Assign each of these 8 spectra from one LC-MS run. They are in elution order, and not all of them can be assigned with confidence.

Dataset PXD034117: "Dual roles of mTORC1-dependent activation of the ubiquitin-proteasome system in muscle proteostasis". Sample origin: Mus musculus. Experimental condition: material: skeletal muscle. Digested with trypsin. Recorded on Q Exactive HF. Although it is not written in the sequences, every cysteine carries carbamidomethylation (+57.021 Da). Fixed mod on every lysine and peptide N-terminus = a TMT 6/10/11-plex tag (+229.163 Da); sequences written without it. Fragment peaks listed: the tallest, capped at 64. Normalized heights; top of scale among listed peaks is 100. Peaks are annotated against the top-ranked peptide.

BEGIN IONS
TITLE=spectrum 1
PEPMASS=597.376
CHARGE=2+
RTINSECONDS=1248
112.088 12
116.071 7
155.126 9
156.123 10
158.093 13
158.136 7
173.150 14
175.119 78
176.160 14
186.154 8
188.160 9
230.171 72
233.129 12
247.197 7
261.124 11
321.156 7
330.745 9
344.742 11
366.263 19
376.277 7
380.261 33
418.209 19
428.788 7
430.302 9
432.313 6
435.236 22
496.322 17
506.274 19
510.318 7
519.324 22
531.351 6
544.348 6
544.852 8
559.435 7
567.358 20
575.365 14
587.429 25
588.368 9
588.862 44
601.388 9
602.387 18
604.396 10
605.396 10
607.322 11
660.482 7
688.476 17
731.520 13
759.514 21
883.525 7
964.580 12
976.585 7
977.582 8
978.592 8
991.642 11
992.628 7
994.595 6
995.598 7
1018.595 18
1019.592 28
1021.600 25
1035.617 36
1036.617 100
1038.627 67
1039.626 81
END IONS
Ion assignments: none made
Likeliest peptide: no peptide assigned

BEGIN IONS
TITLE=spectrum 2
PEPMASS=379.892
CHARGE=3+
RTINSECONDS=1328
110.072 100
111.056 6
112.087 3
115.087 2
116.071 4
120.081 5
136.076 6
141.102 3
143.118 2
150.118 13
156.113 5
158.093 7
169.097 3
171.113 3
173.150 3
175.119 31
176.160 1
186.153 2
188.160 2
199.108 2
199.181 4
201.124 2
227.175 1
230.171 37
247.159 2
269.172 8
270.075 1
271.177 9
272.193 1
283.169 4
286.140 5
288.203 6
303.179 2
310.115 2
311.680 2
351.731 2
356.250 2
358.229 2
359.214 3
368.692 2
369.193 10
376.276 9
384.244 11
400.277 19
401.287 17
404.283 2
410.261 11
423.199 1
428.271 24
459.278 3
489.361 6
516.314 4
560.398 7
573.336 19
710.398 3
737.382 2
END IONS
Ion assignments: none made
Likeliest peptide: no reliable match

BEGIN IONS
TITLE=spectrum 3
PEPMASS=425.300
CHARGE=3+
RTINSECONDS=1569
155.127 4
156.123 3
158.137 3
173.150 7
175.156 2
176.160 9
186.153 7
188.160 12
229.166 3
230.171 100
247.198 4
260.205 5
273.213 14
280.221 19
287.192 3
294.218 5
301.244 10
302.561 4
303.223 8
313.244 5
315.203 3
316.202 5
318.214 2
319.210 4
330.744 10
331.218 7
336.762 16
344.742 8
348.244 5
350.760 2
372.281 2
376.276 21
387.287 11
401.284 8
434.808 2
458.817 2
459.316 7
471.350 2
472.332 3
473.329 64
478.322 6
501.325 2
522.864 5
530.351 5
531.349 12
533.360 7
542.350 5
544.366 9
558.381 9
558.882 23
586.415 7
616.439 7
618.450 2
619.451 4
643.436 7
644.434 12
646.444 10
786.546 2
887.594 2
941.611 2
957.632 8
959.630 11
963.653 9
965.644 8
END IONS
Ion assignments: none made
Likeliest peptide: not identified

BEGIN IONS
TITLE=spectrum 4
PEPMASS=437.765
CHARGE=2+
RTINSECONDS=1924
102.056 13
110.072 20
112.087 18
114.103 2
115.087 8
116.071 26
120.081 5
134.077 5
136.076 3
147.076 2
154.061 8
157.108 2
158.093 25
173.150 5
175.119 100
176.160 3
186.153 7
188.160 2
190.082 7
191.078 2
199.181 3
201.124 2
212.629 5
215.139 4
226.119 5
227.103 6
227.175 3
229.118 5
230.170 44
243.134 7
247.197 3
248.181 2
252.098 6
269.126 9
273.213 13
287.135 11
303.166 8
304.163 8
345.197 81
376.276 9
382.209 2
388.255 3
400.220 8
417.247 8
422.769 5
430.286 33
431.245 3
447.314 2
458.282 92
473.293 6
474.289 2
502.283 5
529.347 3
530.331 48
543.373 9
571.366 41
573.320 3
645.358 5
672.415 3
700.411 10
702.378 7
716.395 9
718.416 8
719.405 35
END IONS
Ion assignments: none made
Likeliest peptide: not identified

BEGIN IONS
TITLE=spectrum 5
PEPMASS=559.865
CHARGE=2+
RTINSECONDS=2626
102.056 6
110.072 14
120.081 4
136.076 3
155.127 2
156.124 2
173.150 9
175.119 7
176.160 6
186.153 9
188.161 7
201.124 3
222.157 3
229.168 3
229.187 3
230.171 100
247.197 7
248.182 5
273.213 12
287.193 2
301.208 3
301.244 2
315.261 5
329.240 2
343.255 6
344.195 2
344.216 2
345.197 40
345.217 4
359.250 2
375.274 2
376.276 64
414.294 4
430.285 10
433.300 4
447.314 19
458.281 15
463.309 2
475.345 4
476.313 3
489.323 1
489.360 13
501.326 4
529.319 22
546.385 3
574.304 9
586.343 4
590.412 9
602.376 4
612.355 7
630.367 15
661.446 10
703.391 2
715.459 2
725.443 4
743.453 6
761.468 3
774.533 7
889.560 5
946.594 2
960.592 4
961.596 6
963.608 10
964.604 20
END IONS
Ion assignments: none made
Likeliest peptide: not identified

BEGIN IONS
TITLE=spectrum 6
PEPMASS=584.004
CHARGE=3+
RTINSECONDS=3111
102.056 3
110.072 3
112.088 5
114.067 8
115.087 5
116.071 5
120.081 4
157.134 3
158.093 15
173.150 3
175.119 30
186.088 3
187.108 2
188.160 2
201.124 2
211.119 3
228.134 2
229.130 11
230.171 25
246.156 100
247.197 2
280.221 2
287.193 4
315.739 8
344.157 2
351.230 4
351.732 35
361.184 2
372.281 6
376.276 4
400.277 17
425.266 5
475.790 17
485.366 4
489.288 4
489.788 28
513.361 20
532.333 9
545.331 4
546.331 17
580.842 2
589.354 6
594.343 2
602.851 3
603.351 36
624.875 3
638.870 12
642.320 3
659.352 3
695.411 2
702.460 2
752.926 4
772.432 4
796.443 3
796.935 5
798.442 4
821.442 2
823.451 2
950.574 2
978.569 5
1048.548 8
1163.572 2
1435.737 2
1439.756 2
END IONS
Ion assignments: 175.119 = y1, 1048.548 = y9, 1163.572 = y10, 702.460 = b2, 351.732 = b2^2, 603.351 = b7^2, 158.093 = y1-17, 594.343 = b7-18^2, 102.056 = imm E, 112.088 = imm R-17, 230.171 = intact tag
Likeliest peptide: KDLSTMAQIER, 30%

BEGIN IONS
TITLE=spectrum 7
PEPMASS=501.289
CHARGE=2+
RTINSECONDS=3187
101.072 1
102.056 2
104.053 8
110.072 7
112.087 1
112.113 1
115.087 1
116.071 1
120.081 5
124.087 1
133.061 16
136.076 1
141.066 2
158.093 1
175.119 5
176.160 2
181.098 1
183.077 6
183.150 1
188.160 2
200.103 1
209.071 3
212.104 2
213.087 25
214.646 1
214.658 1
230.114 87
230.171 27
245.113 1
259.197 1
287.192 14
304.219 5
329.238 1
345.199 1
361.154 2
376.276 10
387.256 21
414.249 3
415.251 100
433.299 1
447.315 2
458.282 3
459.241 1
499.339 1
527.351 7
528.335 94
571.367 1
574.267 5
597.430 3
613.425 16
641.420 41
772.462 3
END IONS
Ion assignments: none made
Likeliest peptide: no confident match

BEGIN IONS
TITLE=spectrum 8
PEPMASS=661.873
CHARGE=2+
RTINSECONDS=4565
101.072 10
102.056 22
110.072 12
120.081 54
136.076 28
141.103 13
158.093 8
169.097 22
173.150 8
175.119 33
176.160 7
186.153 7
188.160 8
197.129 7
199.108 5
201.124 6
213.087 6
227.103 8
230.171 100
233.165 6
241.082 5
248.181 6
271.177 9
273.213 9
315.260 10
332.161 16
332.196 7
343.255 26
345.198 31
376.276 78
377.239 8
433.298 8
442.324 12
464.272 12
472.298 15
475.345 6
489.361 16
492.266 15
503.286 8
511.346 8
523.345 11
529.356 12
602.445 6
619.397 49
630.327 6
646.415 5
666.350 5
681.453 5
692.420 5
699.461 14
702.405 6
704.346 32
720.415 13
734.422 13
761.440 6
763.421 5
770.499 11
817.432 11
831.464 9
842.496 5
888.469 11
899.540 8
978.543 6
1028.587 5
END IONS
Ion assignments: none made
Likeliest peptide: unassigned